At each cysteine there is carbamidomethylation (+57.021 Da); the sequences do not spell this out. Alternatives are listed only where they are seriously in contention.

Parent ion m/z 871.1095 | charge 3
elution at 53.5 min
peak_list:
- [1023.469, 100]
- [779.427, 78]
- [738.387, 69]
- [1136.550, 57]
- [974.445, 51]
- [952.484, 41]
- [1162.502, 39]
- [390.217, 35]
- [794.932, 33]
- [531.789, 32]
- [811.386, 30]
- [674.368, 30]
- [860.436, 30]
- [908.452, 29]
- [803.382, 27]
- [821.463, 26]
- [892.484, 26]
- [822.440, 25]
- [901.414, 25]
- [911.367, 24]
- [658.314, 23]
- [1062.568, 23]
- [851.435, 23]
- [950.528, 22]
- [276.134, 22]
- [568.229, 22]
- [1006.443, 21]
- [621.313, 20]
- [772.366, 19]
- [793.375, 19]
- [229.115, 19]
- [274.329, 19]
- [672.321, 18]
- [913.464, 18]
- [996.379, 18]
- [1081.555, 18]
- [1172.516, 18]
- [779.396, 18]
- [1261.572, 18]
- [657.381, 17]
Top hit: GLHHLVYEILDNAIDEAQAGFASK 90%
Modifications: none | Chemical formula: C117H179N31O37 | Calculated monoisotopic mass: 2610.3078 Da | Matched intensity: 39% | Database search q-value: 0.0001 | Precursor neutral mass: 2610.307 Da
Identified fragments: y(10) (1023.47), b(13)(2+) (738.39), y(11) (1136.55), b(17)(2+) (952.48), b(14)(2+) (794.93), b(9)(2+) (531.79), y(9) (908.45), b(9) (1062.57), int AGF (276.13), y(10)-NH3 (1006.44), y(8) (779.40), b(6) (657.38)

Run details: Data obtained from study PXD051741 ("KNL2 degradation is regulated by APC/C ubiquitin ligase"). Sample source (organism): Arabidopsis thaliana. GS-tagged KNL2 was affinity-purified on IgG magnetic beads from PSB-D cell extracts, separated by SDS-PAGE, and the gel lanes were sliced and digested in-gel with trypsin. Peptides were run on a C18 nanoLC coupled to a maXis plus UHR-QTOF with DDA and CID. The sample: extract: IgG bead affinity purification, in-gel tryptic digest. The digesting enzyme was trypsin. The data come from maXis.